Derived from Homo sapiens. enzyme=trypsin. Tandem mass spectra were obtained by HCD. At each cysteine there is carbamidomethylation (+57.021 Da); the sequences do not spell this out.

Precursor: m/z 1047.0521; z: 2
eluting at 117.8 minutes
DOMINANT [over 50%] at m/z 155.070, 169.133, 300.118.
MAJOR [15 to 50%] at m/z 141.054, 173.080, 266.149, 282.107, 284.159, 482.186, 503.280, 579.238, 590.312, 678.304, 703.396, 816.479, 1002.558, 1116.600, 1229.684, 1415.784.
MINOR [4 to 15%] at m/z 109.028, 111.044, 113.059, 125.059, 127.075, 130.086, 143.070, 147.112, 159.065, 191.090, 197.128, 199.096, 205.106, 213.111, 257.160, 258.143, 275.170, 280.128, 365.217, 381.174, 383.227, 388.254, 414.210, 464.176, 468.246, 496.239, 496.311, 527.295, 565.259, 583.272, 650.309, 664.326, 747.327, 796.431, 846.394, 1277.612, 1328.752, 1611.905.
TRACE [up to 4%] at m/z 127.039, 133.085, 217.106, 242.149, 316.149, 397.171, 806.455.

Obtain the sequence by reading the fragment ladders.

The precursor at m/z 1047.0521, charge 2+, has a neutral mass of 2092.090 Da.

The y series goes from the C-terminus, and its starting value is water plus a proton (19.018):
y1 147.112: +128.094 = K
y2 275.170: +128.058 = Q
y3 388.254: +113.084 = L/I
y4 503.280: +115.026 = D
y5 590.312: +87.032 = S
y6 703.396: +113.084 = L/I
y7 816.479: +113.083 = L/I
y8 1002.558: +186.079 = W
y9 1116.600: +114.042 = N
y10 1229.684: +113.084 = L/I
y11 1328.752: +99.068 = V
y12 1415.784: +87.032 = S
y14 1611.905: +196.121 = possibly P + V
How far from the last y ion to MH+? 481.19 = a gap (residues unknown)

b ions: N-terminus first, starting mass one proton (1.007):
b 280.128: +279.121 = a gap (residues unknown)
b 482.186: +202.058 = possibly A + M, or D + S
b 579.238: +97.052 = P
b 678.304: +99.066 = V
b 1277.612: +599.308 = a gap (residues unknown)

Partial sequence: <279.121><202.058>PVSVLNWLLSDLQK. L stands for leucine or isoleucine, which have the same mass.

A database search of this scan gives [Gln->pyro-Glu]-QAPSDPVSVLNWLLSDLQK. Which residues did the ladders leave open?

- [Gln->pyro-Glu]-QAP: calculated 279.122, observed 279.121
- SD: calculated 202.059, observed 202.058
Calculated mass 2092.084 Da; observed 2092.090 Da.

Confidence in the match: 99%
Assignments: 147.112 y1 | 275.170 y2 | 388.254 y3 | 503.280 y4 | 590.312 y5 | 703.396 y6 | 816.479 y7 | 1002.558 y8 | 1116.600 y9 | 1229.684 y10 | 1328.752 y11 | 1415.784 y12 | 1611.905 y14 | 806.455 y14 2+ | 280.128 b3 | 482.186 b5 | 579.238 b6 | 678.304 b7 | 1277.612 b12 | 130.086 y1-NH3 | 257.160 y2-H2O | 258.143 y2-NH3 | 464.176 b5-H2O | 747.327 b8-H2O | 846.394 b9-H2O | 650.309 a7 | 266.149 int. PVS-H2O | 282.107 int. PSD-H2O | 284.159 int. PVS | 300.118 int. PSD | 316.149 int. LSD | 383.227 int. PVSV | 397.171 int. PSDP | 414.210 int. LNW | 496.239 int. PSDPV | 496.311 int. PVSVL | 527.295 int. LNWL | 583.272 int. PSDPVS